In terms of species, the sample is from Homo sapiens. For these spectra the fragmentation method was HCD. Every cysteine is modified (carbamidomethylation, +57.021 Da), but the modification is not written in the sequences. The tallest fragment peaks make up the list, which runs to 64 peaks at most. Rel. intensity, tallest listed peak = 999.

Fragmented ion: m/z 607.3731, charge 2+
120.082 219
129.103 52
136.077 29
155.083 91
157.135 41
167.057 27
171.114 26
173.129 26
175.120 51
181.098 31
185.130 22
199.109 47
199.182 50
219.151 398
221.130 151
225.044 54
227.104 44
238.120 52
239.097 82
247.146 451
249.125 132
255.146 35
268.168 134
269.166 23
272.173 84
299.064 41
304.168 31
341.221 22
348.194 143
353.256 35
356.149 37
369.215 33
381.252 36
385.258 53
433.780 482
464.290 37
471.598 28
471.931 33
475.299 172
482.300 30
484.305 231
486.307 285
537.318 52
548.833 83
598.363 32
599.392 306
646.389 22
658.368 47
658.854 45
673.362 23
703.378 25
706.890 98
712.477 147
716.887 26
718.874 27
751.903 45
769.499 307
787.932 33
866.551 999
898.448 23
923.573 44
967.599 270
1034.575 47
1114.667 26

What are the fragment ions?
y8 (866.551); y8++ (433.780); b2 (247.146); a2 (219.151); y7 (769.499); y5 (599.392); y4 (486.307); y9 (967.599); y9++ (484.305); imm F (120.082); y9-H2O++ (475.299); FT-CO internal (221.130); y6 (712.477); b3 (348.194); PGL internal (268.168); FT internal (249.125); PG internal (155.083); y2 (272.173); y10-H2O++ (548.833); y3 (385.258); y1 (175.120); TP internal (199.109); PGLI internal (381.252); y2-NH3 (255.146); TPGL internal (369.215); p-H2O++ (598.363); TP-H2O internal (181.098); PGLIT internal (482.300); GL internal (171.114); y10 (1114.667)

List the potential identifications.
VFTPGLITLPR, probability 0.99

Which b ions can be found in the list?
b2 and b3.

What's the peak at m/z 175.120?
Identity of m/z 175.120: y1 - the last residue (R), charge 1+.

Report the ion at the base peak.
The signal at m/z 866.551 corresponds to y8, namely the last 8 residues (PGLITLPR), charge 1+.

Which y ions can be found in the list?
y1, y2, y3, y4, y5, y6, y7, y8, y9 and y10.